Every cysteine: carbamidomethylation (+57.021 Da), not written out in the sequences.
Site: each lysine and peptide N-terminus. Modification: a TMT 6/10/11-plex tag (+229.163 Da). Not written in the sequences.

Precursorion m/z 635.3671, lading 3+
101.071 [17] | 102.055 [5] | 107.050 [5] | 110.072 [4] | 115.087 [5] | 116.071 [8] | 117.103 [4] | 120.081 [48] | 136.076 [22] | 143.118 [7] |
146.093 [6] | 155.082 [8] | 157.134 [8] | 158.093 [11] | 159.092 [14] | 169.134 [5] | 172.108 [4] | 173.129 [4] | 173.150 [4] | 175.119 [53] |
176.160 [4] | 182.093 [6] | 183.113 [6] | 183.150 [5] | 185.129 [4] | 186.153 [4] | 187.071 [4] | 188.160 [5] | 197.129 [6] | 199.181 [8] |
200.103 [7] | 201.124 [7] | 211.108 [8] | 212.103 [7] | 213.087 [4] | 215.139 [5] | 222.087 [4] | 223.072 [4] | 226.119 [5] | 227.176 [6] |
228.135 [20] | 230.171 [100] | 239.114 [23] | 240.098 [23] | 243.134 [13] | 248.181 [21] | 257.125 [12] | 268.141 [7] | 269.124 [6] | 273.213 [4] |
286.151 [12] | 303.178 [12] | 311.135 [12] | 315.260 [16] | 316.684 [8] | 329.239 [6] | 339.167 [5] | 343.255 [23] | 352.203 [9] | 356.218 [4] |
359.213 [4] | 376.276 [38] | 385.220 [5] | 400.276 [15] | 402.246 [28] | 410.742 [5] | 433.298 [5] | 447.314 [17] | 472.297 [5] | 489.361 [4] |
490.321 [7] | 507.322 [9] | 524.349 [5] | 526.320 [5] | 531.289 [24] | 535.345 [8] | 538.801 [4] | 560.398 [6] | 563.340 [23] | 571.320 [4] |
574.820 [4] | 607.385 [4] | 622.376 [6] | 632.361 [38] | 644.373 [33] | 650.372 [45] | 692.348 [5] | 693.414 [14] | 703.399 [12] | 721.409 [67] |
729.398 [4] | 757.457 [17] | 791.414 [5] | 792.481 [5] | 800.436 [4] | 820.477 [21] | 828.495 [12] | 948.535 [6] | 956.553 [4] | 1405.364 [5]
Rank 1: LGYSAVQQALLEVQR
Confidence in the match: 99%
Mods: only the fixed ones; Theoretical neutral mass: 1903.0730 Da; Error: +3.4 ppm; Intensity explained: 61%; Backbone bonds with an ion: 14 of 14; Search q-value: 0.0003; Precursor neutral mass: 1903.079 Da; Order not shown by the fragments: none
Explained peaks: 175.119 = y1; 303.178 = y2; 402.246 = y3; 531.289 = y4; 644.373 = y5; 757.457 = y6; 828.495 = y7; 956.553 = y8; 343.255 = b1; 400.276 = b2; 563.340 = b3; 650.372 = b4; 721.409 = b5; 820.477 = b6; 948.535 = b7; 158.093 = y1-NH3; 286.151 = y2-NH3; 385.220 = y3-NH3; 632.361 = b4-H2O; 703.399 = b5-H2O; 315.260 = a1; 535.345 = a3; 622.376 = a4; 693.414 = a5; 792.481 = a6; 157.134 = internal AL-CO; 172.108 = internal QA-CO; 185.129 = internal AL; 199.181 = internal LL-CO; 200.103 = internal QA; 215.139 = internal LE-CO; 227.176 = internal LL; 228.135 = internal VQ; 243.134 = internal LE; 257.125 = internal QQ; 356.218 = internal LLE; 101.071 = immonium Q; 102.055 = immonium E; 136.076 = immonium Y; 230.171 = intact tag

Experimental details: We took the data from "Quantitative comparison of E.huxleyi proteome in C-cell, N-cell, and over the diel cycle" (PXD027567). Species: Emiliania huxleyi. Protease: trypsin. Instrument: Q Exactive HF, HCD.